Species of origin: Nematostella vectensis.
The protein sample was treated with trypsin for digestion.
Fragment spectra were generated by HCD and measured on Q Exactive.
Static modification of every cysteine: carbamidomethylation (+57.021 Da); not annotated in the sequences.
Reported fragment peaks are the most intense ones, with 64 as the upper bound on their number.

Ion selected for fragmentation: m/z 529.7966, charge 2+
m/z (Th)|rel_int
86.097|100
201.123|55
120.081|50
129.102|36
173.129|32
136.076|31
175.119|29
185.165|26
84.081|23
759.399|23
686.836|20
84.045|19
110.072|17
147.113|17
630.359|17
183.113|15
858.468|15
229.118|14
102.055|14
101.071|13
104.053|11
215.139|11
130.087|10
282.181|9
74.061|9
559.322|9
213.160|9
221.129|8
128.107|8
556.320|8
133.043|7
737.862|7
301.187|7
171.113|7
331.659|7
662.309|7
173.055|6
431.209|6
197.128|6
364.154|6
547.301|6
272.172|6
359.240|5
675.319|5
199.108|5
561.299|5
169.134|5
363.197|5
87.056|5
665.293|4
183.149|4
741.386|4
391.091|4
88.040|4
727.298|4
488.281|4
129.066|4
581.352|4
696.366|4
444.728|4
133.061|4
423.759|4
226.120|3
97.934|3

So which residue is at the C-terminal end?
That is arginine (R).

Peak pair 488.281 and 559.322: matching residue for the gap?
Observed difference: 71.041. Matching residue: alanine (A). Residue mass: 71.037.

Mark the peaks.
175.119 y1 | 359.240 y3 | 488.281 y4 | 559.322 y5 | 630.359 y6 | 759.399 y7 | 858.468 y8 | 201.123 b2 | 741.386 y7-H2O | 183.113 b2-H2O | 282.181 b3-H2O | 173.129 a2 | 74.061 T immonium | 84.045 E-H2O immonium | 86.097 L/I immonium | 102.055 E immonium

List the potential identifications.
VTVEAAEAIR
Confidence in the match: 99%
Competing matches: none close